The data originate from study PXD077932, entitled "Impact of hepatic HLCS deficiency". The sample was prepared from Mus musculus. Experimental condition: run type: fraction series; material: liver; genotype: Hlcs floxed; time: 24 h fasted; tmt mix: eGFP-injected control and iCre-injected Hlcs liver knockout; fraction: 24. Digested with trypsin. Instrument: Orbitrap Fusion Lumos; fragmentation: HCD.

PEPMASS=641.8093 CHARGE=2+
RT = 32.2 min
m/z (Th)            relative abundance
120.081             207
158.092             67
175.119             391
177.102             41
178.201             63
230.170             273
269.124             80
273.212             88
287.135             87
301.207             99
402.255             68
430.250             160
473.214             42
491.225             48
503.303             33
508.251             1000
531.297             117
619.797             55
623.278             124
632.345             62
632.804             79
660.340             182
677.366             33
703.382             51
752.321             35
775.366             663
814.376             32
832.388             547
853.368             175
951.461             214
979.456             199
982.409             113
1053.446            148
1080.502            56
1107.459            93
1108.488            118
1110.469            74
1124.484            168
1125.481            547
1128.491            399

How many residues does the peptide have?
Its length is 9 residues.

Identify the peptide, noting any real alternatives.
{"[TMT6plex]-AETEDGFER": "99%"}

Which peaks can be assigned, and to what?
175.119 y1
508.251 y4
623.278 y5
752.321 y6
853.368 y7
982.409 y8
301.207 b1
430.250 b2
531.297 b3
660.340 b4
775.366 b5
832.388 b6
979.456 b7
1108.488 b8
158.092 y1-NH3
287.135 y2-NH3
491.225 y4-NH3
814.376 b6-H2O
273.212 a1
402.255 a2
503.303 a3
632.345 a4
951.461 a7
1080.502 a8
632.804 p-H2O++
120.081 immonium F
230.170 intact tag